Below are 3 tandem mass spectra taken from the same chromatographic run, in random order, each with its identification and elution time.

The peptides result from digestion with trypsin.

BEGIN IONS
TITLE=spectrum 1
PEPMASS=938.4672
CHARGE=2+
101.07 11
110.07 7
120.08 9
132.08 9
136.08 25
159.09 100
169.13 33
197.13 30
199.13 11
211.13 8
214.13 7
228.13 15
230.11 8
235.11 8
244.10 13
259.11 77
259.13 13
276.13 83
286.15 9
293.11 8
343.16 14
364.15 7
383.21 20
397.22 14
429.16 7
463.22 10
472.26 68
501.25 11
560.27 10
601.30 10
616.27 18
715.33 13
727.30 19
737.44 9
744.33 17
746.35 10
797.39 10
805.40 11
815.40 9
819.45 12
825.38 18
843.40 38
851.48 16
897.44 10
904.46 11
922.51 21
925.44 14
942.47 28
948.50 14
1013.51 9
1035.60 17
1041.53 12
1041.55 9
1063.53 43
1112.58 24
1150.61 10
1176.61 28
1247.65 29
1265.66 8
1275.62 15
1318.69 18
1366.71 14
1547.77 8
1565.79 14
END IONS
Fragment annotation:
y2: 276.13
y4: 472.26
y5: 601.30
b2: 228.13
b3: 343.16
b6: 744.33
b7: 843.40
b8: 942.47
b9: 1041.53
b10: 1112.58
b11: 1275.62
y6-H2O: 746.35
b6-NH3: 727.30
b7-H2O: 825.38
b8-NH3: 925.44
a7: 815.40
a11: 1247.65
internal-PV-CO: 169.13
internal-PV: 197.13
internal-AY: 235.11
internal-YE: 293.11
internal-AYE: 364.15
internal-PVW: 383.21
internal-WTNV: 501.25
Imm-Q: 101.07
Imm-Y: 136.08
Imm-W: 159.09
Candidate: VQDWTNVVVAYEPVWA (confidence 99%)
Recorded at 84.1 min

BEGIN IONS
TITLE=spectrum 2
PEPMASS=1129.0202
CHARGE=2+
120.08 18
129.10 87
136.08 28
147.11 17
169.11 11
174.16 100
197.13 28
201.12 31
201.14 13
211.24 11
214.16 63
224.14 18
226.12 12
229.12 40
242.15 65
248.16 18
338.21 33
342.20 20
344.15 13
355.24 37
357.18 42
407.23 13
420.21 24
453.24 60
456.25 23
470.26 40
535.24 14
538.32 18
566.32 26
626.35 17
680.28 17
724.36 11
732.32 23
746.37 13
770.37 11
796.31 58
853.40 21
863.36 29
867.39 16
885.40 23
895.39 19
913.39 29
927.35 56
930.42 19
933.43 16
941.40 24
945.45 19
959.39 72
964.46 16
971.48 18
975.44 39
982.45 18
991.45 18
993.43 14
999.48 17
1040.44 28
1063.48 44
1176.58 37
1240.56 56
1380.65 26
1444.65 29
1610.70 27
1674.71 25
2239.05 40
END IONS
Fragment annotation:
y1: 147.11
y2: 248.16
y4: 420.21
y5: 535.24
y7: 796.31
y8: 927.35
y9: 1040.44
y11: 1240.56
y13: 1444.65
y15: 1674.71
b2: 242.15
b3: 355.24
b4: 470.26
y7-CH4SO: 732.32
y10-CH4SO: 1063.48
y13-CH4SO: 1380.65
y15-CH4SO: 1610.70
y16-H2O++: 885.40
b2-H2O: 224.14
b3-NH3: 338.21
b4-NH3: 453.24
b5-NH3: 566.32
b8-NH3: 853.40
b9-H2O: 999.48
a2: 214.16
internal-DID: 344.15
Imm-F: 120.08
Candidate: QLLDIDDGFLSLMNM(ox)DGDTK (confidence 98%)
Recorded at 81.4 min

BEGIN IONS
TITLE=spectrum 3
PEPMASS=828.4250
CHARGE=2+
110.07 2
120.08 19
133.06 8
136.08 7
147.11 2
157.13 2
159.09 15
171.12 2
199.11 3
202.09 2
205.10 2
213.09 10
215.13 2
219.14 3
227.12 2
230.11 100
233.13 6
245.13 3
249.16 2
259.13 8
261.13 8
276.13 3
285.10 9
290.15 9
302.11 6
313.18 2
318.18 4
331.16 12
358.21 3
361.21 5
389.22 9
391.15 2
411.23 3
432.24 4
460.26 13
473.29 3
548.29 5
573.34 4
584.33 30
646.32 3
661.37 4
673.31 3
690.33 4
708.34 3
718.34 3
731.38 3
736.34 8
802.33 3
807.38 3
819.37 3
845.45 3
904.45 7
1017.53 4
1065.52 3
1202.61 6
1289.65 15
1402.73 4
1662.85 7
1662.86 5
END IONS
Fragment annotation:
y1: 133.06
y2: 230.11
y3: 331.16
b3: 290.15
b4: 389.22
b5: 460.26
b6: 573.34
b9: 845.45
b11: 1065.52
y2-NH3: 213.09
internal-TP: 199.11
internal-GF: 205.10
internal-AFV: 318.18
Imm-F: 120.08
Imm-Y: 136.08
Candidate: AAFVAIGNTYGFLTPN (confidence 99%)
Recorded at 71.9 min